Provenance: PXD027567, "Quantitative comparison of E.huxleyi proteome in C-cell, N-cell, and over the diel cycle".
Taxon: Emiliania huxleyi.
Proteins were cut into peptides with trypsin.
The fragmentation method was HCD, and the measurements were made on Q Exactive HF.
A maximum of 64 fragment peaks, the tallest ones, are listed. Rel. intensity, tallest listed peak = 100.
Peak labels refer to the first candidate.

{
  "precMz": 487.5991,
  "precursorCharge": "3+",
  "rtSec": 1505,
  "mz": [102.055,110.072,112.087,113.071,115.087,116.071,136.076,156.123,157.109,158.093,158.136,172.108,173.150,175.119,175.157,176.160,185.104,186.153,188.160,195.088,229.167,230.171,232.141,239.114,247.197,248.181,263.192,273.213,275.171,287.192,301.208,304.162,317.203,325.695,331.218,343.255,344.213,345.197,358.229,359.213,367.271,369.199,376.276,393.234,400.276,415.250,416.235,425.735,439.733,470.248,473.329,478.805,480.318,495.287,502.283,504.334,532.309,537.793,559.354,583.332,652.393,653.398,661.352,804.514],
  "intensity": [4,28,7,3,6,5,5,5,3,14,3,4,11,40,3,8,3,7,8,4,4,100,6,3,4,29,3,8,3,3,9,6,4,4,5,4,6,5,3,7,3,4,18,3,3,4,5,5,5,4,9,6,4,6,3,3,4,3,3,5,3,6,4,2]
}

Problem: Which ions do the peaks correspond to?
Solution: Imm-E at 102.055; Imm-H at 110.072; Imm-R-NH3 at 112.087; Imm-Y at 136.076; y1-H2O at 157.109; y1-NH3 at 158.093; y1 at 175.119; y3^2 at 185.104; whole tag at 230.171; y2 at 232.141; b2^2 at 275.171; y3 at 369.199; b1 at 393.234; b5^2 at 439.733; y4 at 470.248; b2-NH3 at 532.309; b7-H2O^2 at 537.793; y5 at 583.332; b3-NH3 at 661.352

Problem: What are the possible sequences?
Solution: [TMT6plex]-YREAELTHGR
Estimated confidence: secure
Runners-up: none

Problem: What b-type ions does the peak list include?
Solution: b1, b2 and b5.

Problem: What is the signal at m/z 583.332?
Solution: The m/z 583.332 peak is y5, meaning the last 5 residues (LTHGR), charge 1+.